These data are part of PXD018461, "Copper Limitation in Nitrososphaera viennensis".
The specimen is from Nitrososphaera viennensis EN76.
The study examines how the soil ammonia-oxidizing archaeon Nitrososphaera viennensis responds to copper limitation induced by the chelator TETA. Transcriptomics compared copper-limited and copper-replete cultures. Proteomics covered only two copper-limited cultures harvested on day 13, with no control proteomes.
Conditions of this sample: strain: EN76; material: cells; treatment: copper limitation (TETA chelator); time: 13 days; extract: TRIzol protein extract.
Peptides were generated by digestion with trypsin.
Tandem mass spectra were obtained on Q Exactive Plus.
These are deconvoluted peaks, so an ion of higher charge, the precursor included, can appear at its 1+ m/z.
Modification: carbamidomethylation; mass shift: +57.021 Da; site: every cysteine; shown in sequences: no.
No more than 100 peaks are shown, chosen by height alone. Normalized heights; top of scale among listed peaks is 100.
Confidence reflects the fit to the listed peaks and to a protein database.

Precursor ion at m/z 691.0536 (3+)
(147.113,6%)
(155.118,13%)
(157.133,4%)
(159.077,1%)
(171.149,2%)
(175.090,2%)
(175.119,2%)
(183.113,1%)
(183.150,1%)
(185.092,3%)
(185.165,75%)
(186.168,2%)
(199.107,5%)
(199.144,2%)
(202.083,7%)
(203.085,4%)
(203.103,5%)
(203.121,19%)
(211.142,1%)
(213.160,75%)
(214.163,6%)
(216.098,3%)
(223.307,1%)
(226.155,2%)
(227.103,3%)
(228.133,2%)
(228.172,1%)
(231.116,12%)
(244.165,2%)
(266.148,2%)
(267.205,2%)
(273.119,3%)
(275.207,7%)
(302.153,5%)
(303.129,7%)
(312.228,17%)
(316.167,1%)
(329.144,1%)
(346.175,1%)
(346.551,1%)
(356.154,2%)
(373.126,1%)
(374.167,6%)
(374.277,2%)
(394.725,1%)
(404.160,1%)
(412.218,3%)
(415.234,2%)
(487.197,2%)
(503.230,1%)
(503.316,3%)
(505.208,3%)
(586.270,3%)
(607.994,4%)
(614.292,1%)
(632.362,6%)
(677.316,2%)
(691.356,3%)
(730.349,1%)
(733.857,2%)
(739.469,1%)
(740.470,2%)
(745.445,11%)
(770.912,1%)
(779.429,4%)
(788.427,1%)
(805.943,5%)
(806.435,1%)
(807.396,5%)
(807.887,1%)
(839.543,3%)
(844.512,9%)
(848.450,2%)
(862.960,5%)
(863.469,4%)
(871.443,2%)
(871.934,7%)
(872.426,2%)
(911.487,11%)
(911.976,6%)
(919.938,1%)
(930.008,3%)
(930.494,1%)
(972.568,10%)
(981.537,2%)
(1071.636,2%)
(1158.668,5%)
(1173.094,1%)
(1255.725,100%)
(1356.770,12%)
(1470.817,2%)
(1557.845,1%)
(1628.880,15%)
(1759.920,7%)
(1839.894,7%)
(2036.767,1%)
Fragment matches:
147.113 → y_1
159.077 → internal AS
171.149 → internal VV-28
175.090 → internal MA-28
185.092 → internal PS
185.165 → a_2
186.168 → a_2+i
199.107 → internal TP
199.144 → internal VV
202.083 → internal SN
203.085 → internal MA
203.121 → internal VM-28
213.160 → b_2
214.163 → b_2+i
216.098 → internal NT
228.133 → internal VQ
228.172 → internal VK
231.116 → internal VM
273.119 → internal ASN
275.207 → y_2
302.153 → internal VMA
303.129 → internal SNT
312.228 → b_3
374.167 → internal ASNT
374.277 → y_3
404.160 → internal MASN
412.218 → internal PSVQ
503.316 → y_4
632.362 → y_5
745.445 → y_6
770.912 → y_14-17^2
779.429 → y_14^2
805.943 → y_15-18^2
806.435 → y_15-17^2
844.512 → y_7
930.008 → y_17^2
972.568 → y_8
1071.636 → y_9
1158.668 → y_10
1255.725 → y_11
1356.770 → y_12
1470.817 → y_13
1557.845 → y_14
1628.880 → y_15
1759.920 → y_16
Putative peptide: LVVMASNTPSVQVLEEVKK
Posterior probability: 0.99
Could also be: none
PTMs: none
Molecular formula: C91H159N23O29S
Monoisotopic mass: 2070.1395 Da
Cleavages seen: 17 of 18
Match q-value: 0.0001
Source protein: glutamate racemase (NVIE_018800, A0A060HRI0)
Protein's organism: Nitrososphaera viennensis